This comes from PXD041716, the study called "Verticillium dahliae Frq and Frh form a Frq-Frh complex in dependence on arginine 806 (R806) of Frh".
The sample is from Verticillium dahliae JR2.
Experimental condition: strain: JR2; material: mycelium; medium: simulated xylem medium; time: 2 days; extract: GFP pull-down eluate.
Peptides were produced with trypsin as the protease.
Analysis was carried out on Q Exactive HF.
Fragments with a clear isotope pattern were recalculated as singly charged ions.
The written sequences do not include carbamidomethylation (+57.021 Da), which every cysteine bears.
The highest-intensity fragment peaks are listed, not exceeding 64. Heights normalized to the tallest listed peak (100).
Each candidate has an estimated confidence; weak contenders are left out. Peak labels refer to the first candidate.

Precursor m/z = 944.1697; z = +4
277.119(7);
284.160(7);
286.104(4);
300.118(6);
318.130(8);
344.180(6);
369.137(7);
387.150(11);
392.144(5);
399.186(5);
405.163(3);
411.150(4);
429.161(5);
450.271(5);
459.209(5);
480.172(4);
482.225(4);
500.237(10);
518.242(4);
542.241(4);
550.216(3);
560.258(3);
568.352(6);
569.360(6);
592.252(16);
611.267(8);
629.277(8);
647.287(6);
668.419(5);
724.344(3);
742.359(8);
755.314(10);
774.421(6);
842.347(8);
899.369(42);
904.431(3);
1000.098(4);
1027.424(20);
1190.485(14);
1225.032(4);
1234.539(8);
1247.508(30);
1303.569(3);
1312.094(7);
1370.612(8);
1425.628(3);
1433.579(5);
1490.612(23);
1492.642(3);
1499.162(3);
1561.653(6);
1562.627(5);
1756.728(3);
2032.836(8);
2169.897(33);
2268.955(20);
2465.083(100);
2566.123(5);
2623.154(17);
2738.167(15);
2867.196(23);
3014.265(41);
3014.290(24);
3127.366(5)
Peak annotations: 592.252 -> y5; 755.314 -> y6; 842.347 -> y7; 899.369 -> y8; 1027.424 -> y9; 1190.485 -> y10; 1247.508 -> y11; 1433.579 -> y12; 1490.612 -> y13; 1561.653 -> y14; 2032.836 -> y18; 2169.897 -> y19; 2268.955 -> y20; 2465.083 -> y22; 2566.123 -> y23; 2623.154 -> y24; 1312.094 -> y24++; 2738.167 -> y25; 2867.196 -> y26; 3014.290 -> y27; 3127.366 -> y28; 344.180 -> b3; 459.209 -> b4; 560.258 -> b5; 647.287 -> b6; 1303.569 -> y24-NH3++; 542.241 -> b5-H2O; 629.277 -> b6-H2O; 742.359 -> b7-H2O; 277.119 -> int FE; 300.118 -> int TDT-H2O; 318.130 -> int TDT; 392.144 -> int FED; 405.163 -> int TDTS
Peptide: LETDTSIFEDGTPVVHNYGHAGWGYQGSYGCAER
Confidence in the match: 0.99
Modifications: only the fixed ones
Chemical formula: C165H233N45O56S
Matched intensity: 73%
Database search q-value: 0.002
Observed mass: 3772.650 Da
Residues the ladder does not order: L1-T3, P13-V14, N17-H20, G30-R34